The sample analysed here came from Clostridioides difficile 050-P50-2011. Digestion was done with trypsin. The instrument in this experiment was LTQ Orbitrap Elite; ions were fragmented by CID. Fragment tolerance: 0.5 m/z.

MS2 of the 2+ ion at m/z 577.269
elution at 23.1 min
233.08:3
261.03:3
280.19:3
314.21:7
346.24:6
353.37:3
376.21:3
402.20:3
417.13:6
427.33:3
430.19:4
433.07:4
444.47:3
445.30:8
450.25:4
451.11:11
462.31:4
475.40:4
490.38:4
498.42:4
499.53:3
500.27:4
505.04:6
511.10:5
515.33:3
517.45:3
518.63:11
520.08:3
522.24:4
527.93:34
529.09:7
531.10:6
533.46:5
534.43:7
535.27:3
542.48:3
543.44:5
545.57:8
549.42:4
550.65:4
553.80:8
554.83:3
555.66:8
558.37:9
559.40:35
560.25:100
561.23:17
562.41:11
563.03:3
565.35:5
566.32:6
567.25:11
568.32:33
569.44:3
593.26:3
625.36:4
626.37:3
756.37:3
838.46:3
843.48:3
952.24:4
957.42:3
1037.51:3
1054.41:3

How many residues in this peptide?
10 residues long.

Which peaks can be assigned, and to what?
462.31 y4, 625.36 y5 +Y, 756.37 y6 +M, 843.48 y7 +S, 957.42 y8 +N, 1054.41 y9 +P, 527.93 y9 2+, 1037.51 y9-NH3, 518.63 y9-H2O 2+, 568.32 precursor-H2O 2+

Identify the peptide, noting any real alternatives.
VPNSMYNNSK (confidence 99%)